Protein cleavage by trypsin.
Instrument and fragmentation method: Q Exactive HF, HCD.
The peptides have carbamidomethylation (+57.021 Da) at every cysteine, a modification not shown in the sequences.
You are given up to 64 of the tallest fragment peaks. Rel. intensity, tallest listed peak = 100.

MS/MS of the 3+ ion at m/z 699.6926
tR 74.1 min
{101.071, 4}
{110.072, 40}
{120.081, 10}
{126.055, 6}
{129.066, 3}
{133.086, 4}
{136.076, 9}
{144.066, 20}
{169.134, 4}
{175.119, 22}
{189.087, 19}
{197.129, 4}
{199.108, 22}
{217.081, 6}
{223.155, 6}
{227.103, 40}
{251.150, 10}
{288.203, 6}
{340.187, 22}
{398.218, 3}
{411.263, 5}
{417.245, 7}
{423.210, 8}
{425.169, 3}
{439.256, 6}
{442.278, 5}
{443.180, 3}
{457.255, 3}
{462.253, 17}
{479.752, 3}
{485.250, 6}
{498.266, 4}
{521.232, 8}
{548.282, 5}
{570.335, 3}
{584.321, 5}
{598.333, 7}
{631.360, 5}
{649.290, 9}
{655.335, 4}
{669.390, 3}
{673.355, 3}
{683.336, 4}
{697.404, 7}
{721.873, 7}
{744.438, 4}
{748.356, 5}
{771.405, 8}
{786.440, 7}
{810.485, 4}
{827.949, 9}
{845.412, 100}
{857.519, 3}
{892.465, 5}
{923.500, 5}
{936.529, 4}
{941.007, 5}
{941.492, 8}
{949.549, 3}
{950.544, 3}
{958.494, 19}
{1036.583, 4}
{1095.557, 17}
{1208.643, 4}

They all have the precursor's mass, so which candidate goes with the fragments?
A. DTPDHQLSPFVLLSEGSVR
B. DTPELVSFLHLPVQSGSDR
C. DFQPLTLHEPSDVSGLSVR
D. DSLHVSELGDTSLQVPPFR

B, that is, DTPELVSFLHLPVQSGSDR. The counts of b and y ions that match are 4 for A, 19 for B, 1 for C and 1 for D.

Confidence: 0.99
What each peak is: 101.071 imm(Q), 110.072 imm(H), 120.081 imm(F), 169.134 int(PV-CO), 175.119 y1, 189.087 a2, 197.129 int(PV), 199.108 int(TP), 217.081 b2, 223.155 int(LH-CO), 227.103 int(PE), 251.150 int(LH), 340.187 int(PEL), 398.218 int(FLH), 423.210 y8^2, 425.169 b4-H2O, 439.256 int(PELV), 443.180 b4, 479.752 y9^2, 485.250 int(SFLH), 521.232 y5, 548.282 y10^2, 649.290 y6, 655.335 b6, 673.355 int(PELVSF), 721.873 y13^2, 748.356 y7, 771.405 y14^2, 827.949 y15^2, 845.412 y8, 892.465 y16^2, 941.007 y17^2, 958.494 y9, 1095.557 y10, 1208.643 y11